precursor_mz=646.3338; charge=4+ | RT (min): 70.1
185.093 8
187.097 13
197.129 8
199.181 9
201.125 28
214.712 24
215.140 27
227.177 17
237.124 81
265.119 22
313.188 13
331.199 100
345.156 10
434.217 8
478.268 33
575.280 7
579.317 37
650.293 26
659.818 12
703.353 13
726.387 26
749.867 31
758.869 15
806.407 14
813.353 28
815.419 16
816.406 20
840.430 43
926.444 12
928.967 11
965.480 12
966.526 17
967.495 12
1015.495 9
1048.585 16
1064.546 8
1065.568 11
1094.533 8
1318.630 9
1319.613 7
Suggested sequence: TYSSGIKDLEHSPTLINFTFPSK, 0.99
Modifications: none | Precursor error: -0.1 ppm | Cleavages seen: 10 of 22 | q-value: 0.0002 | Source protein: Regulator of chromosome condensation, putative (PF3D7_0711500, C0H4M6) | Position in protein: 76-98 | Species: Plasmodium falciparum | Observed mass: 2581.306 Da | Order not fixed by the main ion series: T1-Y2, S3-E10, H11-S12, P13-T14, P21-K23
Fragment matches:
int SP 185.09
int TL-H2O 197.13
int LI-CO 199.18
int TL 215.14
int LI 227.18
a2+ 237.12
b2+ 265.12
y3-H2O+ 313.19
y3+ 331.20
y4+ 478.27
y5+ 579.32
b12++ 659.82
y6+ 726.39
b14-H2O++ 749.87
b14++ 758.87
b15-H2O++ 806.41
b15++ 815.42
y7+ 840.43
b17++ 928.97
y9-H2O+ 1048.59
b10+ 1094.53
b12+ 1318.63

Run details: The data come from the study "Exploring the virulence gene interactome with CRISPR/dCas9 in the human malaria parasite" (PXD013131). Sample source (organism): Plasmodium falciparum 3D7. Recorded for this sample: strain: 3D7. Digestion of the proteins employed trypsin. MS2 spectra: HCD, acquired on Q Exactive HF-X.